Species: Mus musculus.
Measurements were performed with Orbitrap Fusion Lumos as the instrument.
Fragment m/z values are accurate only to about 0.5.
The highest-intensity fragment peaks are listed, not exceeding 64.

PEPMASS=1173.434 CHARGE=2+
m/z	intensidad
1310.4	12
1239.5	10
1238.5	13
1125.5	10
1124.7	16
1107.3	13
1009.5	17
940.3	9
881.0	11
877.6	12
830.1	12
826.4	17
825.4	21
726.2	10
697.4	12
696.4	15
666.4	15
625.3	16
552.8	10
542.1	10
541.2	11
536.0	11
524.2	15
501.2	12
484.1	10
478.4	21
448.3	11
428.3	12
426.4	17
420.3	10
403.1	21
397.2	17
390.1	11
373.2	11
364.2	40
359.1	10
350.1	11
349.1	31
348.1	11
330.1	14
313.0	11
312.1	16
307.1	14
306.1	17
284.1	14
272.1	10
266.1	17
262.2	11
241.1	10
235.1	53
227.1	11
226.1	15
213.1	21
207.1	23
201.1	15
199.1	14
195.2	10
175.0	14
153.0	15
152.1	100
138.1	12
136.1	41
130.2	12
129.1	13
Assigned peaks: [(175.0, "y1"), (262.2, "y2"), (349.1, "y3"), (478.4, "y4"), (625.3, "y5"), (696.4, "y6"), (825.4, "y7"), (940.3, "y8"), (1107.3, "y9"), (235.1, "b2"), (364.2, "b3"), (1009.5, "y9-H3PO4"), (1238.5, "y11-H3PO4"), (207.1, "a2"), (1124.7, "p-H3PO4^2")]
Call: YAEISSDEDNDS(ph)DEAFESSR - 98%
Modified residues: phosphorylation on S12
Elemental formula: C91H133N24O47P
Calculated monoisotopic mass: 2344.8493 Da
Share of listed intensity explained: 30%
From protein: Nipped-B-like protein (Nipbl, Q6KCD5)
Position in protein: 1079-1098
Species: Mus musculus
Order taken from the database: Y1-A2, I4-D11